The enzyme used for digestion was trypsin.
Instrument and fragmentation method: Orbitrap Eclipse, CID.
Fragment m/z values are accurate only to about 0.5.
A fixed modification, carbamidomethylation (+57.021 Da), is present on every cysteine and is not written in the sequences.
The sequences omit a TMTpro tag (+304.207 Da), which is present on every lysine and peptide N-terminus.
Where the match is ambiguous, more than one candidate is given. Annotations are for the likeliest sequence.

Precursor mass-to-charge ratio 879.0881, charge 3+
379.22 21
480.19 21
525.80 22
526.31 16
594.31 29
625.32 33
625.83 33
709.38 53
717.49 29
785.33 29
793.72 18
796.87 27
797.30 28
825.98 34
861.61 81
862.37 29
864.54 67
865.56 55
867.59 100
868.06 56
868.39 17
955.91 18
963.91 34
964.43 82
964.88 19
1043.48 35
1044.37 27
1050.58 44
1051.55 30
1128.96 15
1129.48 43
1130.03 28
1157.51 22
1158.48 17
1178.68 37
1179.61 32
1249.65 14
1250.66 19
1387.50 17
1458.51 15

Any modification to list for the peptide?
No, nothing to report.

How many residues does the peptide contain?
Length: 20 residues.

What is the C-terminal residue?
It is arginine (R).

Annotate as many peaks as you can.
- y3, 379.22
- y4, 480.19
- b6 2+, 525.80
- y5, 594.31
- y6, 709.38
- b4, 717.49
- y14 2+, 793.72
- b11 2+, 797.30
- b5, 864.54
- b14 2+, 964.43
- y9, 1043.48
- y9 M+1, 1044.37
- b6, 1050.58
- b6 M+1, 1051.55
- b17 2+, 1129.48
- y10, 1157.51
- y10 M+1, 1158.48
- b7, 1178.68
- b7 M+1, 1179.61
- b8, 1249.65

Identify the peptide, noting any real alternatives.
ALLDFWQADNNGNYDNTGFR
Confidence in the match: very strong

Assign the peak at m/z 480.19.
Assignment for m/z 480.19: y4, i.e. the last 4 residues (TGFR), charge 1+.

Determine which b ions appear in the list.
b4, b5, b6, b7, b8, b11, b14 and b17.

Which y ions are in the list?
y3, y4, y5, y6, y9, y10 and y14.